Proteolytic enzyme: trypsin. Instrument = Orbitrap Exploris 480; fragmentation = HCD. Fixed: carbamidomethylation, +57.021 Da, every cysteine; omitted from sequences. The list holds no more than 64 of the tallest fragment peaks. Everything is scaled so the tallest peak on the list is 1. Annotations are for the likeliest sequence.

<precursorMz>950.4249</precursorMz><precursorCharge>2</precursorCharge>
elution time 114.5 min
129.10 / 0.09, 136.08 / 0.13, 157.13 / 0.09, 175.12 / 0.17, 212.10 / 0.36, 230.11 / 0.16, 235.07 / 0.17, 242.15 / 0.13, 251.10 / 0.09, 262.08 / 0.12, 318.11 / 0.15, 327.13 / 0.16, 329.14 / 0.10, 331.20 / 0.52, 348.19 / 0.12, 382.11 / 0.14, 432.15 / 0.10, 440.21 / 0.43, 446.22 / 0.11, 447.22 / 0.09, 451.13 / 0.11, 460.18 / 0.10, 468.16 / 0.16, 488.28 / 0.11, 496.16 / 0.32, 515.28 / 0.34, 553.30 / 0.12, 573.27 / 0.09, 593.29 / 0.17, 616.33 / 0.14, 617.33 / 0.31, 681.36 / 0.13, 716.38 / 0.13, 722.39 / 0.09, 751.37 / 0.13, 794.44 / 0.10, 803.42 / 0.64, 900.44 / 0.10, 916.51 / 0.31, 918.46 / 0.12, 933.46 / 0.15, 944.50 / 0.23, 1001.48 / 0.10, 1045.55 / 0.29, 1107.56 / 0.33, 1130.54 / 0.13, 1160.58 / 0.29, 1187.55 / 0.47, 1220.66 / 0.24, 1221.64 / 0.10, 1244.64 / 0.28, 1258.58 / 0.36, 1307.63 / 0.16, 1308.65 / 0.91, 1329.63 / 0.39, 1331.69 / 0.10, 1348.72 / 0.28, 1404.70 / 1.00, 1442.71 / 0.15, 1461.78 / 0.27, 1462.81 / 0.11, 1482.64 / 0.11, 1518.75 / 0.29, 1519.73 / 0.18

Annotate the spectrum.
175.12 (y1), 488.28 (y4), 617.33 (y5), 716.38 (y6), 803.42 (y7), 916.51 (y8), 1045.55 (y9), 1160.58 (y10), 1307.63 (y11), 1404.70 (y12), 1518.75 (y13), 235.07 (b2), 382.11 (b3), 496.16 (b4), 751.37 (y13-NH3²⁺), 318.11 (b3-CH4SO), 432.15 (b4-CH4SO), 468.16 (a4)

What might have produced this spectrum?
M[+15.9949]SM[+15.9949]NPFDEISVEEALR - very high

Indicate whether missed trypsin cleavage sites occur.
No, none.